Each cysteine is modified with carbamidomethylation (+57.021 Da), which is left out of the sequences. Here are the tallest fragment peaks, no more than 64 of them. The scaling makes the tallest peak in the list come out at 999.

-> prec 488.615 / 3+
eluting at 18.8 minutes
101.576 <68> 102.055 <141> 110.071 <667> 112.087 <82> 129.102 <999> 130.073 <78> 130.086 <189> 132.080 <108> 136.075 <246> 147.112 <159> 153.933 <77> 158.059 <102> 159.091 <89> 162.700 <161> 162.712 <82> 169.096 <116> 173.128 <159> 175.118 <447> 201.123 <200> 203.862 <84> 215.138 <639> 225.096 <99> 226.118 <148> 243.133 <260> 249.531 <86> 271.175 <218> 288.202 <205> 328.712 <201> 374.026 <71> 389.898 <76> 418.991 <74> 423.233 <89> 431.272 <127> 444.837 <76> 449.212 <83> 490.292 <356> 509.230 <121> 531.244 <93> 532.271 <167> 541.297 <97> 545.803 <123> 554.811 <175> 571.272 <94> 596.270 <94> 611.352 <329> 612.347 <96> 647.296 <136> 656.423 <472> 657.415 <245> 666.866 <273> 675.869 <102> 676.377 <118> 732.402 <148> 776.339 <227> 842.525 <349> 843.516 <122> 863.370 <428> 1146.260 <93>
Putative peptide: LEIEHSVPKKQR [99%]
Molecular formula: C64H110N20O19
Calculated mass: 1462.8256 Da
Share of listed intensity explained: 44%
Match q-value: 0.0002
From protein: Insulin-like growth factor 2 mRNA-binding protein 1 (IGF2BP1, Q9NZI8)
Species: Homo sapiens
Neutral mass: 1462.823 Da
Peak identities: 102.055 [imm(E)], 110.071 [imm(H)], 112.087 [imm(R-17)], 175.118 [y1], 215.138 [a2], 225.096 [internal HS], 243.133 [b2], 328.712 [y5^2], 431.272 [y3], 490.292 [y8^2], 509.230 [internal EIEH], 545.803 [y9-18^2], 554.811 [y9^2], 611.352 [y10^2], 656.423 [y5], 666.866 [y11-18^2], 675.869 [y11^2], 842.525 [y7]

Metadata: Organism(s): Homo sapiens. Enzymatic digestion was performed using trypsin. Instrument: Orbitrap Exploris 240, HCD.